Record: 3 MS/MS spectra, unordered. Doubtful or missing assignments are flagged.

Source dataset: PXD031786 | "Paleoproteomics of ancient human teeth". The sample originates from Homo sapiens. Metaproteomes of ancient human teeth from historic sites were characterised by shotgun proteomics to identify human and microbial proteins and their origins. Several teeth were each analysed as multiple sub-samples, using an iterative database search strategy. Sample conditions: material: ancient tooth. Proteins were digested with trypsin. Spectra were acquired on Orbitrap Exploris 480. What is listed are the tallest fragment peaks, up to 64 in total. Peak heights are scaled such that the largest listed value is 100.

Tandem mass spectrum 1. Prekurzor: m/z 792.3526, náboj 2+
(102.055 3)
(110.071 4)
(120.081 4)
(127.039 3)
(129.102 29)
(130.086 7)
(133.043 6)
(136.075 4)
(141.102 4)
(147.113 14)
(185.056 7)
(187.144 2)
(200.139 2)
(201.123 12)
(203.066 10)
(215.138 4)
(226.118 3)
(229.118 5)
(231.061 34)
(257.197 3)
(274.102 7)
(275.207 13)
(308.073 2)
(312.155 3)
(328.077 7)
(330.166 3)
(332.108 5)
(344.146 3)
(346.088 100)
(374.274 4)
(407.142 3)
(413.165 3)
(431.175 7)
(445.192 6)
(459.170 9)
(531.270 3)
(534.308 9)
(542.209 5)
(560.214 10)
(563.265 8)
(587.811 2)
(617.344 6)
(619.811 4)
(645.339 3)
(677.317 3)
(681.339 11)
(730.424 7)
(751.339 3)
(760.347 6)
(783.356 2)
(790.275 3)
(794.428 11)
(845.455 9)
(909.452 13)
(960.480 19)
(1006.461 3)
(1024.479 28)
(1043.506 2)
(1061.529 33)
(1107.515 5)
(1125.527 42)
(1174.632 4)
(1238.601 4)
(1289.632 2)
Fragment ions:
- 346.088: b3
- 1125.527: y9
- 231.061: b2
- 1061.529: y9-CH4SO
- 129.102: y1-H2O
- 1024.479: y8
- 960.480: y8-CH4SO
- 147.113: y1
- 909.452: y7
- 275.207: y2
- 201.123: internal DL-CO
- 681.339: y5
- 794.428: y6
- 203.066: a2
- 560.214: b5
- 534.308: y4
- 845.455: y7-CH4SO
- 459.170: b4
- 563.265: y9++
- 130.086: y1-NH3
- 431.175: a4
- 730.424: y6-CH4SO
- 328.077: b3-H2O
- 617.344: y5-CH4SO
- 133.043: imm. C(cam)
- 760.347: precursor-CH4SO++
- 445.192: internal DDLT
- 1107.515: y9-H2O
- 332.108: internal TDD
- 542.209: b5-H2O
- 229.118: internal DL
- 1238.601: y10
- 215.138: internal LT
- 619.811: y10++
- 374.274: y3
- 531.270: y9-CH4SO++
- 407.142: internal M[Oxidation]C[Carbamidomethyl]V
- 330.166: internal DLT
- 312.155: internal DLT-H2O
- 344.146: internal DDL
- 790.275: b7
- 677.317: y11++
- 257.197: y2-H2O
- 1006.461: y8-H2O
- 187.144: internal LT-CO
- 587.811: y10-CH4SO++
- 783.356: precursor-H2O++
- 308.073: internal M[Oxidation]C[Carbamidomethyl]
- 1289.632: y11-CH4SO
Leading candidate: DDDLTDDIM[Oxidation]C[Carbamidomethyl]VKK
Certainty: near certain, 99%
Other candidates: none in contention
Modified residues: oxidation on M9 and carbamidomethylation on C10; Formula: C63H106N16O27S2; Precursor mass error: +3.3 ppm; Order not shown by the fragments: none

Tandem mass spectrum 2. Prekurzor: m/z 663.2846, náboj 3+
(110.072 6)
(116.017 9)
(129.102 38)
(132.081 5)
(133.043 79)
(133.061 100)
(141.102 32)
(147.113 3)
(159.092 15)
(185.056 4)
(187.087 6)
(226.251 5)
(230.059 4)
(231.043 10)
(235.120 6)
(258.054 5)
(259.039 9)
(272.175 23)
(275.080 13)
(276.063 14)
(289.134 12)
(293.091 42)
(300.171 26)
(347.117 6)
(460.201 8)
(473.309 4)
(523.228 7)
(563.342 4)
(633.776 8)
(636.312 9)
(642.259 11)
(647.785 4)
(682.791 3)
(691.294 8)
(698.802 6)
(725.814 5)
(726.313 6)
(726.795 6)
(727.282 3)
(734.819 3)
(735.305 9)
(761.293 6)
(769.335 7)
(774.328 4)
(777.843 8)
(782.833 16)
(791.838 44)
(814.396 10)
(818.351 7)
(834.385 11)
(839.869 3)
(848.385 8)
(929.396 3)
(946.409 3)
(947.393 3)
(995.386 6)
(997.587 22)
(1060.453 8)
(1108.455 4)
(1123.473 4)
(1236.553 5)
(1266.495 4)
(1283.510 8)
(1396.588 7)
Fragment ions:
- 133.061: y1
- 133.043: imm. C(cam)
- 791.838: b13++
- 293.091: y2
- 300.171: b2
- 272.175: a2
- 782.833: b13-H2O++
- 159.092: imm. W
- 276.063: y2-NH3
- 275.080: y2-H2O
- 289.134: internal C[Carbamidomethyl]K
- 636.312: internal PHSSNI
- 848.385: b14++
- 1060.453: b8
- 460.201: b3
- 523.228: internal PHSSN
- 818.351: b6
- 347.117: internal WC[Carbamidomethyl]
- 235.120: internal PH
- 110.072: imm. H
- 726.313: b12-H2O++ 13C
- 725.814: b12-H2O++
- 647.785: b10++
- 946.409: b7
- 682.791: b11-NH3++
- 839.869: b14-NH3++
- 734.819: b12++
Leading candidate: IWC[Carbamidomethyl]KDDQNPHSSNIC[Carbamidomethyl]N
Certainty: near certain, 99%
Other candidates: none in contention
Modified residues: carbamidomethylation on C3 and carbamidomethylation on C15; Formula: C81H122N26O29S2; Precursor mass error: +0.4 ppm; Order not shown by the fragments: I1-W2, K4-D6, P9-H10

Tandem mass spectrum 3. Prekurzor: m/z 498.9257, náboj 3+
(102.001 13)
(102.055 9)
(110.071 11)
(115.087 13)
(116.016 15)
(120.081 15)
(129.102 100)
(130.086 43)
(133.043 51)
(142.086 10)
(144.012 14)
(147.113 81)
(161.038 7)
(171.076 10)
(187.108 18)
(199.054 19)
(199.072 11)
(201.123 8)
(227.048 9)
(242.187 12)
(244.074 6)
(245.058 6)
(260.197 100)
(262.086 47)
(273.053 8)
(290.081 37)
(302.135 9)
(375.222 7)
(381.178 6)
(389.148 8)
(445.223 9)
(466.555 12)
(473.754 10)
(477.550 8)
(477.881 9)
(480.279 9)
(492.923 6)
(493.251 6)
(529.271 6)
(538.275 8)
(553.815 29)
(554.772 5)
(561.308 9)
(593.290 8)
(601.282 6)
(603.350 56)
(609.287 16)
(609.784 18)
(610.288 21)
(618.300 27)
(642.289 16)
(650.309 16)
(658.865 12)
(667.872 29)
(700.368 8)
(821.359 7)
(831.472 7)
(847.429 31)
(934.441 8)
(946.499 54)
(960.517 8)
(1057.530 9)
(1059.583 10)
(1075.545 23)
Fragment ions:
- 129.102: y1-H2O
- 260.197: y2
- 147.113: y1
- 603.350: y9++
- 133.043: a1
- 262.086: a2
- 130.086: y1-NH3
- 290.081: b2
- 553.815: y8++
- 667.872: y10++
- 618.300: b9++
- 610.288: b9-NH3++ 13C
- 609.784: b9-NH3++
- 609.287: b9-H2O++
- 120.081: imm. F
- 242.187: y2-H2O
- 658.865: y10-H2O++
- 302.135: internal K[Carboxymethyl]D
- 480.279: y7++
- 102.055: imm. E
- 389.148: b3
- 934.441: b7
- 821.359: b6
- 375.222: y3
- 493.251: precursor-NH3+++
- 492.923: precursor-H2O+++
Leading candidate: C[Carbamidomethyl]EVFRELK[Carboxymethyl]DLK
Certainty: likely, 75%
Other candidates: none in contention